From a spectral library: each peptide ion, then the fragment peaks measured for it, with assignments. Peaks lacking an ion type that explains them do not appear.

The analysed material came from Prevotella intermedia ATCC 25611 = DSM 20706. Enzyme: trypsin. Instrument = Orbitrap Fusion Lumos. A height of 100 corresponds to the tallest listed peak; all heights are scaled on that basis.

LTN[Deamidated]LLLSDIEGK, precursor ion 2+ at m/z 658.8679
129.102  34.0 <y1-H2O>
130.086  15.1 <y1-NH3>
147.113  12.0 <y1>
183.113  14.0 <internal-LS-H2O>
187.144  59.8 <a2>
197.128  11.7 <b2-H2O>
201.123  65.3 <internal-LS>
204.135  19.4 <y2>
215.139  31.6 <b2>
229.119  19.3 <internal-N[Deamidated]L>
302.170  13.7 <a3>
312.156  16.2 <b3-H2O>
315.166  15.0 <y3-H2O>
330.166  20.6 <b3>
333.176  18.1 <y3>
342.203  17.8 <internal-N[Deamidated]LL>
425.240  20.8 <b4-H2O>
429.233  13.3 <y4-NH3>
446.261  27.5 <y4>
538.324  16.2 <b5-H2O>
561.285  18.3 <y5>
648.320  59.1 <y6>
761.404  69.7 <y7>
874.489  100.0 <y8>
1102.597  61.9 <y10>
1203.650  16.2 <y11>
Certainty: 0.99

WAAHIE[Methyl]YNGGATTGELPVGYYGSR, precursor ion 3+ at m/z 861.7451
110.071  4.3 <imm H>
136.075  10.0 <imm Y>
159.076  3.6 <internal-TG>
159.091  5.3 <imm W>
169.133  10.6 <internal-PV-CO>
175.119  4.6 <y1>
187.071  2.2 <internal-GE>
197.128  9.1 <internal-PV>
211.144  1.7 <internal-LP>
254.150  3.6 <internal-PVG>
258.124  1.7 <b2>
288.119  5.7 <internal-TGE>
302.146  1.9 <y3-NH3>
319.172  3.4 <y3>
322.187  1.7 <internal-AHI>
389.167  1.8 <internal-TTGE>
438.226  2.5 <a4>
449.725  8.3 <y8^2>
465.208  2.5 <y4-NH3>
466.220  6.3 <b4>
482.236  6.6 <y4>
551.309  4.0 <a5>
557.262  2.5 <b10^2>
579.304  7.0 <b5>
592.778  2.0 <b11^2>
634.296  2.0 <b12-H2O^2>
645.299  3.4 <y5>
684.820  2.0 <b13-H2O^2>
685.317  2.4 <b13-NH3^2>
702.321  26.4 <y6>
722.362  5.4 <b6>
801.389  10.3 <y7>
880.430  3.4 <y8-H2O>
881.422  2.9 <y8-NH3>
885.424  5.7 <b7>
898.442  100.0 <y8>
999.467  4.7 <b8>
1011.526  12.6 <y9>
1056.494  2.7 <b9>
1057.491  2.7 <b9 iso1>
1096.488  2.0 <b10-NH3>
1113.514  6.9 <b10>
1140.565  5.5 <y10>
1156.561  2.0 <a11>
1184.549  8.6 <b11>
1197.590  14.5 <y11>
1267.588  3.1 <b12-H2O>
1285.594  2.3 <b12>
1298.638  7.7 <y12>
1399.686  3.0 <y13>
1572.707  3.3 <b15>
Certainty: 0.90